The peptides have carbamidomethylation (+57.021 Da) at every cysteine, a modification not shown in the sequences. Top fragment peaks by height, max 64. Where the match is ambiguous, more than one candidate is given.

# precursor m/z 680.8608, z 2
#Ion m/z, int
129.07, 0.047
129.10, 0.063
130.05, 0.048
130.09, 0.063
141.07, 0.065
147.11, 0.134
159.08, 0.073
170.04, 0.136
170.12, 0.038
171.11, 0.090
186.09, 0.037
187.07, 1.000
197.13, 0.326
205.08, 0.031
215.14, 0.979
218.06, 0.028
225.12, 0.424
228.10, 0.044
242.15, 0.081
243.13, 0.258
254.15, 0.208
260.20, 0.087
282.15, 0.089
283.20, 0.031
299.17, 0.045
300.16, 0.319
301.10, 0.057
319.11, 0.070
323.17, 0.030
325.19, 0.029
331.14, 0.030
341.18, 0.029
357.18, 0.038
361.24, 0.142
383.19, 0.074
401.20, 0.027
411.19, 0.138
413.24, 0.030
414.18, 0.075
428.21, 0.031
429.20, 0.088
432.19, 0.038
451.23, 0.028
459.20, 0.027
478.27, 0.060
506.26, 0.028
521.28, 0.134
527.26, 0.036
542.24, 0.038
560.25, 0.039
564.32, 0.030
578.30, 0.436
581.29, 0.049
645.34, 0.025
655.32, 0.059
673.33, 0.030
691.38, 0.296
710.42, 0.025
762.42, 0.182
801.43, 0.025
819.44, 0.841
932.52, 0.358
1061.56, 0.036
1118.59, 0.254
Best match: ELGELGALGCTIK
How sure: very high, 99%
Modifications: only the fixed ones
Chemical formula: C58H101N15O20S
Mass error: +0.2 ppm
Backbone bonds with an ion: 11 of 12
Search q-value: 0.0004
Order not fixed by the main ion series: E1-L2
Annotation:
* 129.07 = internal GA
* 129.10 = y1-H2O
* 130.09 = y1-NH3
* 147.11 = y1
* 159.08 = internal GE-CO
* 171.11 = internal LG
* 187.07 = internal GE
* 215.14 = a2
* 218.06 = internal GC
* 225.12 = b2-H2O
* 242.15 = internal LGA
* 243.13 = b2
* 260.20 = y2
* 282.15 = b3-H2O
* 299.17 = internal GALG
* 300.16 = b3
* 301.10 = internal GCT-H2O
* 319.11 = internal GCT
* 331.14 = internal LGC
* 357.18 = internal GELG
* 361.24 = y3
* 401.20 = a4
* 411.19 = b4-H2O
* 413.24 = internal LGEL
* 429.20 = b4
* 432.19 = internal LGCT
* 521.28 = y4
* 578.30 = y5
* 581.29 = b6-H2O
* 691.38 = y6
* 762.42 = y7
* 801.43 = y8-H2O
* 819.44 = y8
* 932.52 = y9
* 1061.56 = y10
* 1118.59 = y11

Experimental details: Species listed for the study: Spodoptera frugiperda and Trichoplusia ni. The sample: strain: Sf21; material: cells; extract: tryptic peptides, high pH reversed-phase prefractionated; method: MaxQuant Andromeda peak list, HCD FTMS. Digestion protease: trypsin. Where isotope peaks gave a fragment's charge, it was converted to its singly charged m/z.